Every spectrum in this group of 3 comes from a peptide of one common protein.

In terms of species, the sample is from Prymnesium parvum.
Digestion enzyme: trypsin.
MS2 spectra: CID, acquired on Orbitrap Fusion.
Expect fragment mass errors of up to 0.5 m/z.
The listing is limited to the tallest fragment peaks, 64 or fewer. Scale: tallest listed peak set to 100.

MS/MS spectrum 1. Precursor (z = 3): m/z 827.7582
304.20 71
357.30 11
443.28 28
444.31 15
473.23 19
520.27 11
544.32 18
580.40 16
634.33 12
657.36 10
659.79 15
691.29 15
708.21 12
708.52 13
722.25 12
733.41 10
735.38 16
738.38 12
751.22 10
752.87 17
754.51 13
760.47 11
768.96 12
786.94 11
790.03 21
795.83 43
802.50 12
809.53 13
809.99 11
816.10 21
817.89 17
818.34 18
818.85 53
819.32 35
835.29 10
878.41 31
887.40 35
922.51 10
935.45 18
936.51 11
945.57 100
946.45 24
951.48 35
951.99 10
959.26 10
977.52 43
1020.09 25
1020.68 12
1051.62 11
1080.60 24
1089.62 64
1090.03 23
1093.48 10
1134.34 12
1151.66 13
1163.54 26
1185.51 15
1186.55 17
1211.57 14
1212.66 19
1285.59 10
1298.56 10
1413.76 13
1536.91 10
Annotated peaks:
304.20 y2
443.28 b4
473.23 y8++
580.40 b5
634.33 y5
659.79 y12++
691.29 b6-NH3
708.52 b6
735.38 y6
752.87 y13++
768.96 b14++
802.50 y14++
817.89 b15++
878.41 b8
887.40 y16++
945.57 y8
946.45 y8 13C
951.48 y17++
977.52 b9
1020.09 y18++
1080.60 b20-H2O++
1089.62 b20++
1134.34 y20++
1163.54 b10
1536.91 b14
Proposed peptides:
1) ITDLHQGIVWGTNTPLTSKDER (99%)

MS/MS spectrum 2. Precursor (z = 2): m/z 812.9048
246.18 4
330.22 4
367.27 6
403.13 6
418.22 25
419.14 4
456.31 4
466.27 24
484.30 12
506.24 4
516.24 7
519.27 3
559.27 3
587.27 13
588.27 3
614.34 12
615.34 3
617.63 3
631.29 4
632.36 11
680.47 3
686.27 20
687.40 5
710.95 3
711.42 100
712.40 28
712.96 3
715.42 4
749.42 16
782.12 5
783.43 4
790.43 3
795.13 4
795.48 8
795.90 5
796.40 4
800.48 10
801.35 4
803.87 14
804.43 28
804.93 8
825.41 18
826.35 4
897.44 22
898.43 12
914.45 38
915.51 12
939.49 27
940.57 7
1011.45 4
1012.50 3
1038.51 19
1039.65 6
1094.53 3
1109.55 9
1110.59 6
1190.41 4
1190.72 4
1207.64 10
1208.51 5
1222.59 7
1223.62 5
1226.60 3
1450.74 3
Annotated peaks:
246.18 a2
403.13 b3
418.22 y4
419.14 y4 13C
516.24 b4
559.27 a5
587.27 b5
588.27 b5 13C
614.34 y6
615.34 y6 13C
686.27 b6
687.40 b6 13C
711.42 y7
712.40 y7 13C
783.43 b7-NH3
800.48 b7
801.35 b7 13C
803.87 precursor-H2O++
825.41 y8
826.35 y8 13C
897.44 b8-NH3
898.43 b8-NH3 13C
914.45 b8
915.51 b8 13C
939.49 y9
940.57 y9 13C
1011.45 b9
1012.50 b9 13C
1038.51 y10
1039.65 y10 13C
1109.55 y11
1110.59 y11 13C
1190.72 b11-NH3
1207.64 b11
1208.51 b11 13C
1222.59 y12
1223.62 y12 13C
1450.74 b14
Proposed peptides:
1) C[Carbamidomethyl]IELAVNNPPVGGER (99%)

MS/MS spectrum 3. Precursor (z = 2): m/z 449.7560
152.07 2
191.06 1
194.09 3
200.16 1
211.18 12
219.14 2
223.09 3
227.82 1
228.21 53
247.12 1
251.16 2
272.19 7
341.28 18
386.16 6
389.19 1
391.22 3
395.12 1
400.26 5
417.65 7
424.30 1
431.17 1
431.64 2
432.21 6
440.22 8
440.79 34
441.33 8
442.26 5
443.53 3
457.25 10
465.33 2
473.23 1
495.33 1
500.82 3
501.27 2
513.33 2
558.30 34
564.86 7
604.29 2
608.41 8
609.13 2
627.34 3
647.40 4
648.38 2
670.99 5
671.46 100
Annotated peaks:
211.18 b2-NH3
228.21 b2
272.19 y2
341.28 b3
386.16 y3
400.26 y7++
440.22 y4-NH3
440.79 precursor-H2O++
442.26 b4
457.25 y4
513.33 b5
558.30 y5
627.34 b6
671.46 y6
Proposed peptides:
1) VQLTANPR (99%)

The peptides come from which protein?
NAD-dependent epimerase/dehydratase domain-containing protein (AB1Y20_016626, A0AB34ID10).

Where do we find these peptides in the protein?
ITDLHQGIVWGTNTPLTSKDER (257-278), CIELAVNNPPVGGER (327-341), VQLTANPR (369-376).

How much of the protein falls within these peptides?
10% of the protein: 45 of 454 residues.